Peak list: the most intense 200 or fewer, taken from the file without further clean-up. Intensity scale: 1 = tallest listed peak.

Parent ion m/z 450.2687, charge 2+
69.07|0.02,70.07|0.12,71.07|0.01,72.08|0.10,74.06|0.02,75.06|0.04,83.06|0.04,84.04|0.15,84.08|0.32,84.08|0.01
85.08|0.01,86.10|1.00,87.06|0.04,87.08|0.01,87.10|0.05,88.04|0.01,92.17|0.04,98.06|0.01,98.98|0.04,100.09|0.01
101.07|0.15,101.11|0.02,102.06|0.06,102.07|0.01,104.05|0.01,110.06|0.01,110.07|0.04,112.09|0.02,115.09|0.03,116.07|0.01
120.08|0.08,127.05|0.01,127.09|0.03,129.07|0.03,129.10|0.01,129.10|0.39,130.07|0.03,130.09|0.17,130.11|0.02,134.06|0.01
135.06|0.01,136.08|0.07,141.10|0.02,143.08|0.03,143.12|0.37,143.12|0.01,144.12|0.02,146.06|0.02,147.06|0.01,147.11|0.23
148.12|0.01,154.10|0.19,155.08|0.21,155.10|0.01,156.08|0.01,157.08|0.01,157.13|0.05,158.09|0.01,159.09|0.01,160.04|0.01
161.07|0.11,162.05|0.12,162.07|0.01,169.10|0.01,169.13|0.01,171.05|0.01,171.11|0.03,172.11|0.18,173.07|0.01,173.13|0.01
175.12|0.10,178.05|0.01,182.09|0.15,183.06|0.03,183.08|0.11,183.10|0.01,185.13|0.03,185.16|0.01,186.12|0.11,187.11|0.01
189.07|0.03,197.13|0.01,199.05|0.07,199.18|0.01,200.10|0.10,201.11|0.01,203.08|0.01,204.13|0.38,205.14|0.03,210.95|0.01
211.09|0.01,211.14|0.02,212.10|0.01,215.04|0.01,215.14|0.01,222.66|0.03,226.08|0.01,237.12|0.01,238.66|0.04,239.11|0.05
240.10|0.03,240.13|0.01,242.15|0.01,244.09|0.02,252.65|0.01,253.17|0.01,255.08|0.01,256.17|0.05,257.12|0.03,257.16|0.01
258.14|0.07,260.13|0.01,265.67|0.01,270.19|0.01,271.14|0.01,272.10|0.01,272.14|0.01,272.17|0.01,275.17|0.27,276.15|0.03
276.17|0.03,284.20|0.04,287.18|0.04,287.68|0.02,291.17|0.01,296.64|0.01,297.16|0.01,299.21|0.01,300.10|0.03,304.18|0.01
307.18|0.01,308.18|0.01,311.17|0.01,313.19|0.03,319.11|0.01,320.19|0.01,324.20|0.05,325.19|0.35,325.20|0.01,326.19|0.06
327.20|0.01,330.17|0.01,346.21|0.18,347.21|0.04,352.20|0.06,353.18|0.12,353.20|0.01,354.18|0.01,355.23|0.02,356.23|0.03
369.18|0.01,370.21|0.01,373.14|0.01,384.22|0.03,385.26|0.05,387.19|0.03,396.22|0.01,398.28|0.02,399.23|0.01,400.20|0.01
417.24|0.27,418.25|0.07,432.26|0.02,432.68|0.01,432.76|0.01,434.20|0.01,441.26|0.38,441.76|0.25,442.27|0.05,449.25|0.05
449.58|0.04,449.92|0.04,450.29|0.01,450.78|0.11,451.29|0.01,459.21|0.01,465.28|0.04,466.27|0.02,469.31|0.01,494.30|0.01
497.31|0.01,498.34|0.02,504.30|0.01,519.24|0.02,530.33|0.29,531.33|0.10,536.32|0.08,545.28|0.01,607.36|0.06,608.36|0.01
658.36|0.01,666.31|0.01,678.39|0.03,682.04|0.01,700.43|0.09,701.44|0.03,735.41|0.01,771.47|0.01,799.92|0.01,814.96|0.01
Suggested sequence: QAGILAAAGK, 0.99
PTMs: none
Monoisotopic mass: 898.5236 Da
Mass error: -0.9 ppm
Bonds covered: 9 of 9
Protein's organism: Aliivibrio salmonicida
Neutral mass: 898.523 Da
Stretches of unproven order: none
Annotation: 84.04 = Q-NH3 immonium; 84.08 = K-NH3 immonium; 85.08 = K-NH3 immonium 13C; 86.10 = L/I immonium; 87.10 = L/I immonium 13C; 101.07 = a1; 101.11 = K immonium; 102.07 = a1 13C; 115.09 = int AA-CO; 129.07 = int AG; 129.10 = y1-H2O; 130.09 = y1-NH3; 130.11 = y1-H2O 13C; 143.08 = int AA; 143.12 = int GI-CO; 144.12 = int GI-CO 13C; 147.11 = y1; 148.12 = y1 13C; 157.13 = int LA-CO; 171.11 = int GI; 172.11 = a2; 182.09 = b2-H2O; 183.08 = b2-NH3; 183.10 = b2-H2O 13C; 185.13 = int LA; 186.12 = y2-H2O; 187.11 = y2-NH3; 200.10 = b2; 201.11 = b2 13C; 204.13 = y2; 205.14 = y2 13C; 239.11 = b3-H2O; 240.10 = b3-NH3; 242.15 = int AGI; 256.17 = int LAA; 257.12 = b3; 257.16 = y6-NH3 2+; 258.14 = y3-NH3; 265.67 = y6 2+; 271.14 = int AAAG; 275.17 = y3; 276.17 = y3 13C; 284.20 = int GIL; 327.20 = int LAAA; 346.21 = y4; 347.21 = y4 13C; 352.20 = b4-H2O; 353.18 = b4-NH3; 353.20 = b4-H2O 13C; 354.18 = b4-NH3 13C; 355.23 = int AGIL; 370.21 = b4; 417.24 = y5; 418.25 = y5 13C; 441.26 = parent-H2O 2+; 441.76 = parent-H2O 2+ 13C; 442.27 = parent-H2O 2+ 13C2; 465.28 = b5-H2O; 466.27 = b5-NH3; 530.33 = y6; 531.33 = y6 13C; 536.32 = b6-H2O; 607.36 = b7-H2O; 608.36 = b7-H2O 13C; 678.39 = b8-H2O; 700.43 = y8; 701.44 = y8 13C; 735.41 = b9-H2O; 771.47 = y9

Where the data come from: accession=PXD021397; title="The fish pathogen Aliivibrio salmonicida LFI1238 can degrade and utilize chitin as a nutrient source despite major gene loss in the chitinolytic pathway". Sample species: Aliivibrio salmonicida LFI1238. Recorded for this sample: strain: LFI1238; medium: minimal medium with 1% beta-chitin as sole carbon source; time: mid-exponential phase. Digestion was done with trypsin. How were the spectra acquired? On Q Exactive, using HCD.